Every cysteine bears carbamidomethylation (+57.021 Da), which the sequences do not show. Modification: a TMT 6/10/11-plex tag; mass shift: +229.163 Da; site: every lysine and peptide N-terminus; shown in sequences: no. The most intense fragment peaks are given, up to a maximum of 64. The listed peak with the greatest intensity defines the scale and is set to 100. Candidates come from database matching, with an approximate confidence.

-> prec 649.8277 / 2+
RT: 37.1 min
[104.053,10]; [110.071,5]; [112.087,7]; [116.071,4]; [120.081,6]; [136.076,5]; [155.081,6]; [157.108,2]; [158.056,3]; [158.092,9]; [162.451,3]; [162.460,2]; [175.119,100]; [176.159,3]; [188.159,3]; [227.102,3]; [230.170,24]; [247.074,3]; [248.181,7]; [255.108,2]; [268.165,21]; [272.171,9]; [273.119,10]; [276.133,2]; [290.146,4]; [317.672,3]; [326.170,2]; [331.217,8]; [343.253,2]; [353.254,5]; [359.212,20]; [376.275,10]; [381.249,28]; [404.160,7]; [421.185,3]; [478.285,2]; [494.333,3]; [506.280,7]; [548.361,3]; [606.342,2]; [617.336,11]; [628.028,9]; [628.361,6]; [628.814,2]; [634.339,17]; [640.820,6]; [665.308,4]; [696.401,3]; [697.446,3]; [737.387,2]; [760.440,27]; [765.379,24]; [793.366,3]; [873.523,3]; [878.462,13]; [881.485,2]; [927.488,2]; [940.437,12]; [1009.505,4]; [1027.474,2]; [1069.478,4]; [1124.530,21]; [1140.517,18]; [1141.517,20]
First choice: EFQMIMDR
Estimated confidence: confident, 99%
Modified residues: only the fixed ones | Theoretical neutral mass: 1297.6362 Da | Precursor error: +3.6 ppm | Taxon: Oceanidesulfovibrio marinus | Measured neutral mass: 1297.641 Da | Residues the ladder does not order: none
Labelled peaks: 175.119 is y1; 230.170 is intact tag; 765.379 is b4; 1124.530 is b7; 359.212 is b1; 634.339 is b3; 878.462 is b5; 940.437 is y7; 104.053 is Imm-M; 273.119 is y2-NH3; 158.092 is y1-NH3; 331.217 is a1; 404.160 is y3-NH3; 506.280 is b2; 112.087 is Imm-R-NH3; 120.081 is Imm-F; 640.820 is precursor-H2O 2+; 665.308 is y5; 1009.505 is b6; 290.146 is y2; 421.185 is y3; 793.366 is y6; 247.074 is internal-MD; 737.387 is a4; 157.108 is y1-H2O; 478.285 is a2; 276.133 is internal-FQ; 606.342 is a3

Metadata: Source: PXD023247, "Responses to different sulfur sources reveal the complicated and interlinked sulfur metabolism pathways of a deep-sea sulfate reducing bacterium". The sample was sourced from Oceanidesulfovibrio marinus. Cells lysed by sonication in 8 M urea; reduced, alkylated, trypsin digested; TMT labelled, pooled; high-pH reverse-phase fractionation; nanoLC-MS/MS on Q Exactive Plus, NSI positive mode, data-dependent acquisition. For digestion, trypsin was used. MS2 spectra: HCD, acquired on Q Exactive Plus.